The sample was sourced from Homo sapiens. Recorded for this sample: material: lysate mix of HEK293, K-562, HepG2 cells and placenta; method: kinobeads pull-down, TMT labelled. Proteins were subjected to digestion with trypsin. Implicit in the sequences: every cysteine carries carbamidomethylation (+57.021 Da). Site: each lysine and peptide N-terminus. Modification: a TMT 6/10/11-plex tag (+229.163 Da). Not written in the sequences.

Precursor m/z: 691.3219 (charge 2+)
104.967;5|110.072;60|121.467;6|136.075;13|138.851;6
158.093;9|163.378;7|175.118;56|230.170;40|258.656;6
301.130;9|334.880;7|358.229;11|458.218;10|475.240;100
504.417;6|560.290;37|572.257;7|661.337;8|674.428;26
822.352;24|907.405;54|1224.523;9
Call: QSDTMDHYR (very high, 98%)
Theoretical neutral mass: 1380.6295 Da | Precursor error: -0.2 ppm | Share of listed intensity explained: 85% | Bond coverage: 5 of 8 | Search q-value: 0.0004 | From protein: Acidic fibroblast growth factor intracellular-binding protein (FIBP, O43427) | Species: Homo sapiens | Measured neutral mass: 1380.629 Da | Peptide ends: one end was not made by the enzyme | Residues the ladder does not order: S2-D3, M5-D6, H7-Y8
Peak annotations:
110.072,immonium H
136.075,immonium Y
158.093,y1-NH3
175.118,y1
230.170,intact tag
301.130,internal HY
358.229,b1
458.218,y3-NH3
475.240,y3
560.290,b3
572.257,y4-H2O
661.337,b4
822.352,y6
907.405,b6